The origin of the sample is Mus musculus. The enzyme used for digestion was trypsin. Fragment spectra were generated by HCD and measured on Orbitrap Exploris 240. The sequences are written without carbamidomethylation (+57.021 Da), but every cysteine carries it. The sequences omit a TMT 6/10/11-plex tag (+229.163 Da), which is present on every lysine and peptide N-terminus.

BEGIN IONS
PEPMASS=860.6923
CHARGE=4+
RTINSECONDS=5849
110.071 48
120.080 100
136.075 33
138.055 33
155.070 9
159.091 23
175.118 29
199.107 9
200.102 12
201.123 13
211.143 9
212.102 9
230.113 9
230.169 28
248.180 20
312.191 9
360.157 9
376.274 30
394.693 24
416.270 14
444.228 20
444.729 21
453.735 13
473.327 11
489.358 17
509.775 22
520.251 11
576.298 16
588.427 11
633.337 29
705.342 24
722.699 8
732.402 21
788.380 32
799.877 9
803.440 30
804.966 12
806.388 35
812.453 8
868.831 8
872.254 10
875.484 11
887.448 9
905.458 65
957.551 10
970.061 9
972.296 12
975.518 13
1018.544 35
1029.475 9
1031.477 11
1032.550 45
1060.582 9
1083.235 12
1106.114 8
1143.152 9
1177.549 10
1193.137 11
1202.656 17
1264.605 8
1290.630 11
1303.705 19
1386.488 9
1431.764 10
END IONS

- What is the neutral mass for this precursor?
  Computed: 3438.740 Da. Method: (m/z − 1.00728) × 4.

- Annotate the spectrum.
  [(120.080, "imm(F)"), (175.118, "y1+"), (200.102, "int. QA"), (201.123, "int. TV"), (212.102, "int. QT-H2O"), (230.113, "int. QT"), (230.169, "tag ion"), (360.157, "int. LMD"), (416.270, "b2+"), (520.251, "y4+"), (576.298, "b3+"), (633.337, "y5+"), (705.342, "b4+"), (732.402, "y6+"), (788.380, "b5-H2O+"), (803.440, "y7+"), (806.388, "b5+"), (887.448, "b6-H2O+"), (905.458, "b6+"), (975.518, "y9+"), (1018.544, "b7+"), (1032.550, "y10+"), (1202.656, "y12+"), (1264.605, "b9+"), (1303.705, "y13+"), (1431.764, "y14+")]

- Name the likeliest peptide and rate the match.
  {"SVCETVLMDFDALVQAQTGLGTAAVIVMDR": 0.99}

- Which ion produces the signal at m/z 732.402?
  m/z 732.402, ion y6+, the last 6 residues (VIVMDR), charge 1+.